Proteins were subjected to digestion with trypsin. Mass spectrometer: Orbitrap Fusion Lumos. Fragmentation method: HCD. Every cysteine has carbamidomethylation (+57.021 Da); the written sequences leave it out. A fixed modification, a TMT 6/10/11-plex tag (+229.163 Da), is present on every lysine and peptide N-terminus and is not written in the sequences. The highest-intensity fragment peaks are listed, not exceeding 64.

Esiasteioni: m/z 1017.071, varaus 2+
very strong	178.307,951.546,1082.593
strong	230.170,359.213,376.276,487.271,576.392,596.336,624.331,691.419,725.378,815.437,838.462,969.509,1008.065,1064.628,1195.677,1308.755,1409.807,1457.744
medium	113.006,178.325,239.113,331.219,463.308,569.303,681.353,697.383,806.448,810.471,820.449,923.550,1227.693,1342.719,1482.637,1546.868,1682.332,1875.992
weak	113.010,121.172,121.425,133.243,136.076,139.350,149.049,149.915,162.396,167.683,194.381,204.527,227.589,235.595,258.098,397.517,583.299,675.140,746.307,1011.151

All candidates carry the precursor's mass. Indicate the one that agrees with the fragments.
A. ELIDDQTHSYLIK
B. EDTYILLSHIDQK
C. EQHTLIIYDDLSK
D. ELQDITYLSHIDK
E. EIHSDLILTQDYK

Option C. Matched b and y ions stand at 3 for A, 2 for B, 21 for C, 2 for D and 2 for E.

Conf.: almost certain, 99%
Fragment matches: imm. Y 136.076 | cleaved tag 230.170 | int HT 239.113 | a1 331.219 | b1 359.213 | y1 376.276 | y2 463.308 | b2 487.271 | y3 576.392 | a3 596.336 | b3 624.331 | y4 691.419 | a4 697.383 | b4 725.378 | y5 806.448 | a5 810.471 | b5-18 820.449 | b5 838.462 | a6 923.550 | b6 951.546 | y6 969.509 | precursor-18^2 1008.065 | b7 1064.628 | y7 1082.593 | y8 1195.677 | b8 1227.693 | y9 1308.755 | b9 1342.719 | y10 1409.807 | b10 1457.744 | y11 1546.868